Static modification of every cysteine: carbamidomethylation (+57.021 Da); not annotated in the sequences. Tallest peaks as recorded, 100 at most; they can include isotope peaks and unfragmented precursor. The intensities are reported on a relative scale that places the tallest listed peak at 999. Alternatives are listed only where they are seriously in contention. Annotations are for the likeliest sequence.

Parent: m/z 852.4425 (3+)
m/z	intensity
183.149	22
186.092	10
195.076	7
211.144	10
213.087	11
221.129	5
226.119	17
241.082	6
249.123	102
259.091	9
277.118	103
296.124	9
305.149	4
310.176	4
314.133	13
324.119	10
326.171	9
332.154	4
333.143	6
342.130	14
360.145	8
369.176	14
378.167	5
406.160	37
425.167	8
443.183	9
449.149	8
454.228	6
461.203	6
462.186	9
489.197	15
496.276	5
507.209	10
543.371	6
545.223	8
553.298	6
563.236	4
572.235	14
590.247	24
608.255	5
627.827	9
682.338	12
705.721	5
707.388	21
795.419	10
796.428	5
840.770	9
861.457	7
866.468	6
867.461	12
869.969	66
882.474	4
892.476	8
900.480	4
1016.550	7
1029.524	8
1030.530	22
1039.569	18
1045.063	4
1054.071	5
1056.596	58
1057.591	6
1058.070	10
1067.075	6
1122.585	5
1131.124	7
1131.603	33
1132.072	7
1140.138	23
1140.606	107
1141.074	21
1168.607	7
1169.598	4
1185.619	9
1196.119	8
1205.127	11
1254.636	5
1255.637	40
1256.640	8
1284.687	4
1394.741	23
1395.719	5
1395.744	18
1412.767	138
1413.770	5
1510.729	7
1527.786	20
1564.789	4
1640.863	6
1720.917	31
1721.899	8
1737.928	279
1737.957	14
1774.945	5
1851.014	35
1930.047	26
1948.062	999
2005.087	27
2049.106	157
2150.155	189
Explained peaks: y4 at 543.371, y8 at 1056.596, y11 at 1412.767, y12 at 1527.786, y13 at 1640.863, y14 at 1737.928, y15 at 1851.014, y16 at 1948.062, y17 at 2049.106, y18 at 2150.155, b2 at 277.118, b3 at 406.160, b4 at 507.209, b5 at 608.255, y8-NH3 at 1039.569, y9-NH3 at 1168.607, y11-H2O at 1394.741, y11-NH3 at 1395.719, y14-NH3 at 1720.917, y16-H2O at 1930.047, y17-NH3(2+) at 1016.550, y18-NH3(2+) at 1067.075, y19-NH3(2+) at 1131.603, y20-NH3(2+) at 1196.119, b4-H2O at 489.197, b5-H2O at 590.247, a2 at 249.123, a3 at 378.167, internal PI-CO at 183.149, internal PI at 211.144, internal EE-H2O at 241.082, internal EE at 259.091, internal PID at 326.171, internal PIDQ at 454.228, internal PIDQV at 553.298, internal PIDQVE at 682.338, y8 13C at 1057.591, y11-H2O 13C at 1395.744, y11 13C at 1413.770
Sequence: FEETTPIPIDQVEPWTEIVRR
Confidence in the match: 90%
Other possibilities: -
Molecular formula: C116H179N29O36; Calculated mass: 2554.3068 Da; Mass error: -0.4 ppm; Matched intensity: 77%; Bonds covered: 11 of 20; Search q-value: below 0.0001; Organism: Sordaria macrospora; Measured neutral mass: 2554.306 Da; Order not fixed by the main ion series: F1-E2, Q11-E13, P14-E17, I18-R21

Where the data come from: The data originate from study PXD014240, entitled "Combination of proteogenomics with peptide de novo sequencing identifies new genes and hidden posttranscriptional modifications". The sample comes from Sordaria macrospora. Sample conditions: strain: R19027 (wild type); genotype: wild type; genome: PRJNA391581; material: mycelium; time: 7 days; medium: BMM liquid medium; method: trypsin digestion, pH 8. Digestion of the proteins employed trypsin.